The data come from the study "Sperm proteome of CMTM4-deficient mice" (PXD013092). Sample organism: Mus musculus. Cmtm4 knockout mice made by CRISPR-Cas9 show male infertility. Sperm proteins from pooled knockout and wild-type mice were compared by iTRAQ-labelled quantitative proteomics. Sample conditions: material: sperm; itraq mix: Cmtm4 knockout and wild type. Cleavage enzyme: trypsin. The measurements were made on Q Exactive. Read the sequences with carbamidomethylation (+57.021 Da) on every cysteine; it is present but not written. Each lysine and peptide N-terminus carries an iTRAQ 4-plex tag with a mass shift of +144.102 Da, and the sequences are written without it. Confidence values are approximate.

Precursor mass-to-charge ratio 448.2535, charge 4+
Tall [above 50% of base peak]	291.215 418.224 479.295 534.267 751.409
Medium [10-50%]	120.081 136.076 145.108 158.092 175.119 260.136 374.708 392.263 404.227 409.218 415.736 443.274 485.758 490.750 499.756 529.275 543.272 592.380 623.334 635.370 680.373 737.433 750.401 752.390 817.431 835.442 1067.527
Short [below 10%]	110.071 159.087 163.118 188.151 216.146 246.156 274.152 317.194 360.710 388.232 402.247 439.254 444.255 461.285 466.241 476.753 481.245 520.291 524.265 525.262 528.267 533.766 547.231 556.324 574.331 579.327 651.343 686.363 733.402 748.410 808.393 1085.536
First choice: DKSESYSLISTK (almost certain)
Elemental formula: C70[13C]9H132N17[15N]3O26 | Calculated mass: 1788.9835 Da | Intensity explained: 53% | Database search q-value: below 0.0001 | Measured neutral mass: 1788.985 Da
Peak labels: immonium Y = 136.076 | tag ion = 145.108 | b1 = 260.136 | y1 = 291.215 | b4++ = 374.708 | y2 = 392.263 | b5-H2O++ = 409.218 | b5++ = 418.224 | y3-H2O = 461.285 | y3 = 479.295 | b6-H2O++ = 490.750 | b6++ = 499.756 | b7-H2O++ = 534.267 | b7++ = 543.272 | y4 = 592.380 | b4 = 748.410 | b11++ = 750.401 | b5-H2O = 817.431 | b5 = 835.442 | b7-H2O = 1067.527 | b7 = 1085.536